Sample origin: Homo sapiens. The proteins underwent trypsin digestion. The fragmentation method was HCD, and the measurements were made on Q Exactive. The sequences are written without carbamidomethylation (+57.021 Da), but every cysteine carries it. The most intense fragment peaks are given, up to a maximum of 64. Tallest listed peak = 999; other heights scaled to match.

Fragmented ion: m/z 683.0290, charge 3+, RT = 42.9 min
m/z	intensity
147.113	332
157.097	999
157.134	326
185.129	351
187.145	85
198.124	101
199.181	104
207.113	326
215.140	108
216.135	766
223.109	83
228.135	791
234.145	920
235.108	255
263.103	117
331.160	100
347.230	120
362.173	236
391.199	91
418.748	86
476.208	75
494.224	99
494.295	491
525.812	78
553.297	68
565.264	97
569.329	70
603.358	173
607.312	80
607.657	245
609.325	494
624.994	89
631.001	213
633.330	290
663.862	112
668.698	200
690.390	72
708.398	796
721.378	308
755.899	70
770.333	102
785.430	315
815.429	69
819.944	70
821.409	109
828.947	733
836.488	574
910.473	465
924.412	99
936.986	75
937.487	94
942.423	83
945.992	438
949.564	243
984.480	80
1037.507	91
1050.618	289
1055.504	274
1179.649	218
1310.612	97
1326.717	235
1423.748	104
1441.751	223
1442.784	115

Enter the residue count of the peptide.
17 residues long.

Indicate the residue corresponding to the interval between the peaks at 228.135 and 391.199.
The observed gap, 163.064, agrees with the residue mass of tyrosine (Y), 163.063.

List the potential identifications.
(carb)-IAYSKDFETLKVDFLSK [strong]

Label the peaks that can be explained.
y1 (147.113), b1 (157.097), int TL-CO (187.145), int AY-CO (207.113), int TL (215.140), y2-H2O (216.135), b2 (228.135), y2 (234.145), int AY (235.108), int DF (263.103), int SKD (331.160), y3 (347.230), int VDF (362.173), b3 (391.199), y7^2 (418.748), int YSKD (494.224), y4 (494.295), y9^2 (525.812), y5 (609.325), y16^3 (631.001), y11^2 (663.862), y6-H2O (690.390), y6 (708.398), y12^2 (721.378), y13^2 (785.430), y14-H2O^2 (819.944), y14^2 (828.947), y7 (836.488), y15^2 (910.473), y16-H2O^2 (936.986), y16-NH3^2 (937.487), y16^2 (945.992), y8 (949.564), y9 (1050.618), y10 (1179.649), y11 (1326.717), y12-H2O (1423.748), y12 (1441.751)